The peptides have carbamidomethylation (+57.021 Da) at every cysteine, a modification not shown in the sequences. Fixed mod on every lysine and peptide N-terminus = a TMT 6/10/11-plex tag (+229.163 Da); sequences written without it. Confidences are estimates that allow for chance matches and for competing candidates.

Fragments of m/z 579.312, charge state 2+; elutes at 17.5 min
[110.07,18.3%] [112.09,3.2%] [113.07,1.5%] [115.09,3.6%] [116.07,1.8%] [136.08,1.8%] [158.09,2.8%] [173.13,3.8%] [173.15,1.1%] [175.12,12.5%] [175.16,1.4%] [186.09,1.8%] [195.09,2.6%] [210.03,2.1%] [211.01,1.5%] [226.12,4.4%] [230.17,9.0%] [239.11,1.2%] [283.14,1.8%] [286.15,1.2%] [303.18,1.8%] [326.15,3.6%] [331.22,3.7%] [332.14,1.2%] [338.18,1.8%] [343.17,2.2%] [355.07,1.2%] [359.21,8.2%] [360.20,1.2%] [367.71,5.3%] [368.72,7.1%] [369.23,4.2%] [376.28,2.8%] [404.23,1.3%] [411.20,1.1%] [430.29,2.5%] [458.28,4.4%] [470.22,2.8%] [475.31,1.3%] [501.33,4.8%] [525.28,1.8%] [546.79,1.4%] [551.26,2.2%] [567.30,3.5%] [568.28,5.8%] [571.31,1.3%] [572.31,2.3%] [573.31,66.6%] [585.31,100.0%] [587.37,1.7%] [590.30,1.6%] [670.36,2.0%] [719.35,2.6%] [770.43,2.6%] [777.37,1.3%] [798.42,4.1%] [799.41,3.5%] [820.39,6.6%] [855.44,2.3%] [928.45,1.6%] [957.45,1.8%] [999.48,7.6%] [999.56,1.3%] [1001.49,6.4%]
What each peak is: [(175.12, "y1"), (303.18, "y2"), (360.20, "y3"), (585.31, "y5"), (799.41, "y7"), (359.21, "b1"), (458.28, "b2"), (573.31, "b3"), (670.36, "b4"), (798.42, "b5"), (855.44, "b6"), (158.09, "y1-NH3"), (286.15, "y2-NH3"), (343.17, "y3-NH3"), (568.28, "y5-NH3"), (331.22, "a1"), (430.29, "a2"), (770.43, "a5"), (186.09, "QG internal"), (226.12, "PQ internal"), (283.14, "PQG internal"), (411.20, "PQGQ internal"), (112.09, "immonium R-NH3"), (230.17, "intact tag")]
Interpretation: EVDPQGQR (0.99)
Modified residues: only the fixed ones | Molecular formula: C45[13C]4H81N14[15N]O17 | Matched intensity: 67% | Backbone bonds with an ion: 7 of 7 | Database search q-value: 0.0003 | Observed mass: 1156.609 Da

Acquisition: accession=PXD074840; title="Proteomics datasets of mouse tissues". Sample species: Mus musculus. Sample conditions: strain: C57BL/6N; sex: male and female mixed in TMT set. The proteins were cleaved with trypsin. Instrument = Orbitrap Exploris 240; fragmentation = HCD.